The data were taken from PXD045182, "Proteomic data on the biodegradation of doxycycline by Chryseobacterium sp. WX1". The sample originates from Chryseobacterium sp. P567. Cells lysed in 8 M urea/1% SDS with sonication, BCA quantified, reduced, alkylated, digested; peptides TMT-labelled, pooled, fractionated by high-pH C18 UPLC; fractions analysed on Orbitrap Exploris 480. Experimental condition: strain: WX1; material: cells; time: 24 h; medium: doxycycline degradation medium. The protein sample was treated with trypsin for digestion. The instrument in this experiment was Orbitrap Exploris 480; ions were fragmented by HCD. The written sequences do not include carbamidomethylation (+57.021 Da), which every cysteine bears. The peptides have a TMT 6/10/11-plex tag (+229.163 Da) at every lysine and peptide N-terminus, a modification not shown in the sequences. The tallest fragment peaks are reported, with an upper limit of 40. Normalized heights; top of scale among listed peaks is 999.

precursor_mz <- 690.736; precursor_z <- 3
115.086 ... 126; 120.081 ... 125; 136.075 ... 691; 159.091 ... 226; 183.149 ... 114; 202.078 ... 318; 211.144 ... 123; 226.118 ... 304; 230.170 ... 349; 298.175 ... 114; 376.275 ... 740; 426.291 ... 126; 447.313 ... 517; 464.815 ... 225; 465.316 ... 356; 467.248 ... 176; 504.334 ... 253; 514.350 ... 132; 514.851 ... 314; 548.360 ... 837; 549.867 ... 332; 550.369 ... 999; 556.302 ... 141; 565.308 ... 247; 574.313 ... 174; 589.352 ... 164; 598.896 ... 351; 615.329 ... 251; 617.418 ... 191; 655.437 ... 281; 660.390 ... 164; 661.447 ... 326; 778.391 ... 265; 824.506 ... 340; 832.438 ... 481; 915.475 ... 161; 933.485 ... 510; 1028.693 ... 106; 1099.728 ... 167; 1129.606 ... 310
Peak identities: 376.275 is y1 +K, 447.313 is y2 +A, 548.360 is y3 +T, 661.447 is y4 +L, 824.506 is y5 +Y, 426.291 is b2 +PV, 589.352 is b3 +Y, 660.390 is b4 +A, 832.438 is b6 +GD, 933.485 is b7 +T, 915.475 is b7-18, 1129.606 is b9-18, 136.075 is immonium Y, 230.170 is tag ion
Candidate sequences:
- PVYAGDTITVYLTAK (0.99)
Mods: only the fixed ones
Chemical formula: C91[13C]8H158N18[15N]2O27
Monoisotopic mass: 2069.1814 Da
Matched intensity: 47%
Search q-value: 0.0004
Measured neutral mass: 2069.186 Da